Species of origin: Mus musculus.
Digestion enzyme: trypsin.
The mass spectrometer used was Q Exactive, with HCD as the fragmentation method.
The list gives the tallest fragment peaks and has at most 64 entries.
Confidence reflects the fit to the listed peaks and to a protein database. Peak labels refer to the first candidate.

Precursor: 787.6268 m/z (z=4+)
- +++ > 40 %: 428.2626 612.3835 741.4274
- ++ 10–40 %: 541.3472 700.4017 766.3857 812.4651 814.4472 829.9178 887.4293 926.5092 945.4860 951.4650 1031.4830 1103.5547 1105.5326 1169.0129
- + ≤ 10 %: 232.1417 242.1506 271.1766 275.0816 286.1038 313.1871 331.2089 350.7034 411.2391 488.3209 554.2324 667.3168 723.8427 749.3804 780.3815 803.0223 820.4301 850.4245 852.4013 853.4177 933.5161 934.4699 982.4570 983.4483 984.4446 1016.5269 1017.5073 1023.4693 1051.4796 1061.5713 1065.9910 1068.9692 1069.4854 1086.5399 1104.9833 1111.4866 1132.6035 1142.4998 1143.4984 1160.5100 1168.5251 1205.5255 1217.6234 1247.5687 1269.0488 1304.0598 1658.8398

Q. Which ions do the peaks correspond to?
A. 232.1417 -> y2 +GR | 331.2089 -> y3 +V | 428.2626 -> y4 +P | 541.3472 -> y5 +L | 271.1766 -> y5 2+ | 612.3835 -> y6 +A | 741.4274 -> y7 +E | 812.4651 -> y8 +A | 926.5092 -> y9 +N | 1086.5399 -> y10 +C(+57.02) | 983.4483 -> y25 3+ | 313.1871 -> b3 +AQL | 723.8427 -> b12 2+ | 780.3815 -> b13 2+ +L | 1658.8398 -> b14 +V | 829.9178 -> b14 2+ | 887.4293 -> b15 2+ +D | 951.4650 -> b16 2+ +Q | 1031.4830 -> b17 2+ +C(+57.02) | 1111.4866 -> b18 2+ +C(+57.02) | 1168.5251 -> b19 2+ +N | 803.0223 -> b20 3+ +A | 1304.0598 -> b22 2+ +EA | 411.2391 -> y4-NH3 | 242.1506 -> internal-QL | 275.0816 -> internal-C(+57.02)N

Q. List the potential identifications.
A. AQLESLIEHC(+57.02)HQLVDQC(+57.02)C(+57.02)NAEALPVGR (near certain, 99%)
Probable second peptide in the scan: SHSNQLVTDC(+57.02)ISAMNPDTVLR/3 at m/z 786.71, with 488.3209 -> y4 | 554.2324 -> b5 | 667.3168 -> b6 | 700.4017 -> y6 | 766.3857 -> b7 | 814.4472 -> y7 | 945.4860 -> y8 | 982.4570 -> b9 | 1016.5269 -> y9 | 1103.5547 -> y10